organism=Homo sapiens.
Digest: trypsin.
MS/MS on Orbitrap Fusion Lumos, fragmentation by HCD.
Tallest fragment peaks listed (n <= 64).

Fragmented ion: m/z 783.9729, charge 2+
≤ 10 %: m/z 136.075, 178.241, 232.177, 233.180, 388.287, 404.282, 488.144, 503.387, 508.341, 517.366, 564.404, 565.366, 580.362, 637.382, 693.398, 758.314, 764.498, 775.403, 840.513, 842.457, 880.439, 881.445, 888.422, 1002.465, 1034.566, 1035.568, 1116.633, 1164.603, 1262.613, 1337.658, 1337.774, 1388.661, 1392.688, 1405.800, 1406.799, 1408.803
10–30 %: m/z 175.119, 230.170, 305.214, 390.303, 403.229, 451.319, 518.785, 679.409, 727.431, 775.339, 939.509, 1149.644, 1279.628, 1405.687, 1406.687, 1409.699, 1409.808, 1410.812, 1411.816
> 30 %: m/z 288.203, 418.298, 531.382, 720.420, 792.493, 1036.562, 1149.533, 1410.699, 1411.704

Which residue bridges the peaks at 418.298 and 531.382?
Difference 113.084, in line with leucine or isoleucine (L/I) (residue mass 113.084).

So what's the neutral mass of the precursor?
With 1.00728 as the proton mass, (m/z − 1.00728) × 2 = 1565.931 Da.

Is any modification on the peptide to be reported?
Yes, it bears a TMTpro tag on the N-terminus and a TMTpro tag on K8.

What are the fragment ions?
305.214,intact tag
390.303,a1
418.298,b1
451.319,y1
503.387,a2
518.785,y6^2
531.382,b2
580.362,y2
727.431,y3
840.513,b5
842.457,y4
939.509,y5
1036.562,y6
1116.633,b7
1149.644,y7

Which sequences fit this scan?
  (+304.21)-LLPPDFEK(+304.21): 0.99

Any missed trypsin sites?
Count: 0.

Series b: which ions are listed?
b1, b2, b5 and b7.

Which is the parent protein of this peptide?
SH3 domain-containing kinase-binding protein 1 (SH3KBP1, Q96B97), residues 325 to 332.

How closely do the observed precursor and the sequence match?
The error is -0.1 ppm, given a calculated m/z of 783.9730.